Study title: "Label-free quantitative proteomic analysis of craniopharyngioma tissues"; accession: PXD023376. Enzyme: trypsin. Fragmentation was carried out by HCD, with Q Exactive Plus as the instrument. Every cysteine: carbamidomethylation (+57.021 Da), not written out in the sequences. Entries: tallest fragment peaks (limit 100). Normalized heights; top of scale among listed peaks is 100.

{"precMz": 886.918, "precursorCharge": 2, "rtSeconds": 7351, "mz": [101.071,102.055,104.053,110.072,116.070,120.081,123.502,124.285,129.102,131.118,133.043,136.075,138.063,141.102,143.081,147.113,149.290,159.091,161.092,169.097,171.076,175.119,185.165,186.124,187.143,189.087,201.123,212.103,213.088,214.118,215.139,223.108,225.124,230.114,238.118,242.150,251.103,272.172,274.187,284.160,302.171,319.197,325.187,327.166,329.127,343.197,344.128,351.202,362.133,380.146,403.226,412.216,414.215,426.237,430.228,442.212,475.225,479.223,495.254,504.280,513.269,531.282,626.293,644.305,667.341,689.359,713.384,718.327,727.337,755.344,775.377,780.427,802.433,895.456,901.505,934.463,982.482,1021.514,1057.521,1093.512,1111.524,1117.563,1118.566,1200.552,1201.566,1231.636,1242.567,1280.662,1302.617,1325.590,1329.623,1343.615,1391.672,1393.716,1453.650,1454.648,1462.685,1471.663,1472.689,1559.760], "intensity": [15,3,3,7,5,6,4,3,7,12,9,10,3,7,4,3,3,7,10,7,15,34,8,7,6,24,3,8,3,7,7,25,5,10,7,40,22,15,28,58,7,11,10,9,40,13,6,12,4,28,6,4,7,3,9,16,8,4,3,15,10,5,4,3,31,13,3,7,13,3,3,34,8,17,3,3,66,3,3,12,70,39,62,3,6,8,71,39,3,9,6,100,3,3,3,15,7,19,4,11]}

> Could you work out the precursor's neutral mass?
1771.821 Da = 2 × (m/z − 1.00728).

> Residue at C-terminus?
R, that is, arginine.

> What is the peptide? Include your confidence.
STLQTMESDIYTEVR
How sure: firm

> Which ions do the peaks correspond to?
101.071: Q immonium, 102.055: E immonium, 104.053: M immonium, 136.075: Y immonium, 161.092: a2+, 171.076: b2-H2O+, 175.119: y1+, 187.143: int. TL-CO, 189.087: b2+, 212.103: int. QT-H2O, 215.139: int. TL, 230.114: int. QT, 242.150: int. LQ, 274.187: y2+, 284.160: b3-H2O+, 302.171: b3+, 325.187: int. TLQ-H2O, 343.197: int. TLQ, 403.226: y3+, 412.216: b4-H2O+, 430.228: b4+, 504.280: y4+, 513.269: b5-H2O+, 531.282: b5+, 644.305: b6-H2O+, 667.341: y5+, 727.337: y12-H2O++, 780.427: y6+, 895.456: y7+, 982.482: y8+, 1093.512: y9-H2O+, 1111.524: y9+, 1242.567: y10+, 1325.590: y11-H2O+, 1343.615: y11+, 1453.650: y12-H2O+, 1454.648: y12-NH3+, 1471.663: y12+

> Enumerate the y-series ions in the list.
y1, y2, y3, y4, y5, y6, y7, y8, y9, y10, y11 and y12.